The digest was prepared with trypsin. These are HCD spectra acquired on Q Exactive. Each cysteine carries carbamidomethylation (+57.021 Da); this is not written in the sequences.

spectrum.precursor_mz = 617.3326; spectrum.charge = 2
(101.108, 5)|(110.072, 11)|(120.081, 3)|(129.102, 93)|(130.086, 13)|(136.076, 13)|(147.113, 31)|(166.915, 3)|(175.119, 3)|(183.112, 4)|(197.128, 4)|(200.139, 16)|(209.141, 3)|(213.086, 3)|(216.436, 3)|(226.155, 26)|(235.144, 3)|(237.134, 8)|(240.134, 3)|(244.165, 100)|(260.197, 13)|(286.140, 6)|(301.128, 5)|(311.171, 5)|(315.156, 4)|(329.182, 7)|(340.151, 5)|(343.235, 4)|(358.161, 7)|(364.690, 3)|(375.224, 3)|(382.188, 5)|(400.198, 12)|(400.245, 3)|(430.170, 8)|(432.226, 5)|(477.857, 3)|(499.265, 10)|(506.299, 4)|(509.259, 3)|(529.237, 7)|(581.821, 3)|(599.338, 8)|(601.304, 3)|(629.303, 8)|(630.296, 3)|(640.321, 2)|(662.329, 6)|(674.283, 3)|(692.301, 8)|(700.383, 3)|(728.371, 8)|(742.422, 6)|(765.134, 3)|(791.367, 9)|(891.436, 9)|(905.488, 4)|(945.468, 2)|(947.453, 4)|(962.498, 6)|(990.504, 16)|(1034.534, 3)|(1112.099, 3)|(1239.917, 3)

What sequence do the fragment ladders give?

Precursor at m/z 617.3326 and 2+, hence neutral mass 1232.651 Da.

Here is the y series, read from the C-terminus and starting from water plus a proton (19.018):
y1 147.113: +128.095 = K
y2 244.165: +97.052 = P
y3 343.235: +99.070 = V
y4 506.299: +163.064 = Y
y6 742.422: +236.123 = a gap that fits H + V (order open)
y7 905.488: +163.066 = Y
y8 1034.534: +129.046 = E
Remaining mass between the last y ion and MH+: 199.12 = a gap that fits A + K (order open)

We read the b series from the N-terminus, starting from a proton (1.007):
b2 200.139: +199.132 = a gap that fits A + K (order open)
b3 329.182: +129.043 = E
b5 629.303: +300.121 = a gap that fits H + Y, or N + W (order open)
b6 728.371: +99.068 = V
b7 891.436: +163.065 = Y
b8 990.504: +99.068 = V
Whole peptide (MH+, less water) minus the last b ion: 225.14 = a gap that fits K + P (order open)

From b 629.303, y 742.422 and the neutral mass: 137.06 = H

That gives [199.132]EYHVYVPK; these steps do not settle the rest.

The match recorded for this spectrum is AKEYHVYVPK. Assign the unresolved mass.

AK weighs 199.132, for the gap of 199.132.
Its calculated mass is 1232.655 Da, and the precursor gives 1232.651.

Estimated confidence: firm
Peak assignments: 147.113 (y_1); 244.165 (y_2); 343.235 (y_3); 506.299 (y_4); 742.422 (y_6); 905.488 (y_7); 1034.534 (y_8); 581.821 (y_9++); 200.139 (b_2); 329.182 (b_3); 629.303 (b_5); 315.156 (b_5++); 728.371 (b_6); 364.690 (b_6++); 891.436 (b_7); 990.504 (b_8); 129.102 (y_1-H2O); 130.086 (y_1-NH3); 226.155 (y_2-H2O); 509.259 (y_8-NH3++); 183.112 (b_2-NH3); 311.171 (b_3-H2O); 197.128 (VP internal); 209.141 (HV-CO internal); 237.134 (HV internal); 301.128 (YH internal); 400.198 (YHV internal); 430.170 (EYH internal); 499.265 (HVYV internal); 529.237 (EYHV internal); 101.108 (K immonium); 110.072 (H immonium); 136.076 (Y immonium)